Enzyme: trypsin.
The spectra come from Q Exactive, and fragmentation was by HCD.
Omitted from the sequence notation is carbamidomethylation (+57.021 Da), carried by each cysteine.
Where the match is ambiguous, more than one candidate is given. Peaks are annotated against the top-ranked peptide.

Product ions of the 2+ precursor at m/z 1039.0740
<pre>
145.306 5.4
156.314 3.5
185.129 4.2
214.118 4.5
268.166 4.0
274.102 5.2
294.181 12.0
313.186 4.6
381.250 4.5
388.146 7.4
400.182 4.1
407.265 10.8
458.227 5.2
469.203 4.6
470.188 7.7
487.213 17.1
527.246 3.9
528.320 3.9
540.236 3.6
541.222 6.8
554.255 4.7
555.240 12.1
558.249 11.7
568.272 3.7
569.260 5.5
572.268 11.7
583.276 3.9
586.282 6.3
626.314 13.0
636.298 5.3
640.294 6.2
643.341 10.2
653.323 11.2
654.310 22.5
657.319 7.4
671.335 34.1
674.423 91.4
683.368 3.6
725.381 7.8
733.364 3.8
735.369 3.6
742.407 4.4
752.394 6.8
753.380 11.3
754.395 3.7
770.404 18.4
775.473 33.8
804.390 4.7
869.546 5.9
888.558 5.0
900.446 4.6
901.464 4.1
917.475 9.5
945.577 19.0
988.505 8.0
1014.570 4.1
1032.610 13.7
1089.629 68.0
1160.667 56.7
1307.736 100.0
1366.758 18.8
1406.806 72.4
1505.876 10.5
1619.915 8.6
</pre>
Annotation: 294.18 [y2 +FK], 407.27 [y3 +L], 674.42 [y6 +PGL], 775.47 [y7 +T], 888.56 [y8 +I], 945.58 [y9 +G], 1032.61 [y10 +S], 1089.63 [y11 +G], 1160.67 [y12 +A], 1307.74 [y13 +F], 1406.81 [y14 +V], 1505.88 [y15 +V], 1619.92 [y16 +N], 185.13 [b2 +LA], 458.23 [b5 +SGE], 572.27 [b6 +N], 671.34 [b7 +V], 770.40 [b8 +V], 917.48 [b9 +F], 988.51 [b10 +A], 554.26 [b6-H2O], 555.24 [b6-NH3], 653.32 [b7-H2O], 654.31 [b7-NH3], 752.39 [b8-H2O], 753.38 [b8-NH3], 900.45 [b9-NH3], 643.34 [a7], 742.41 [a8], 214.12 [int NV], 268.17 [int PGL], 274.10 [int SGE], 313.19 [int NVV], 381.25 [int PGLL], 388.15 [int SGEN], 400.18 [int GENV], 528.32 [int PGLLF]
Shortlist:
- LASGENVVFAGSGITPGLLFK | 99%
Molecular formula: C96H153N23O28
Monoisotopic mass: 2076.1255 Da
Precursor error: +3.8 ppm
Matched intensity: 80%
Precursor neutral mass: 2076.133 Da
Residues the ladder does not order: L1-A2, S3-E5, P16-L18, F20-K21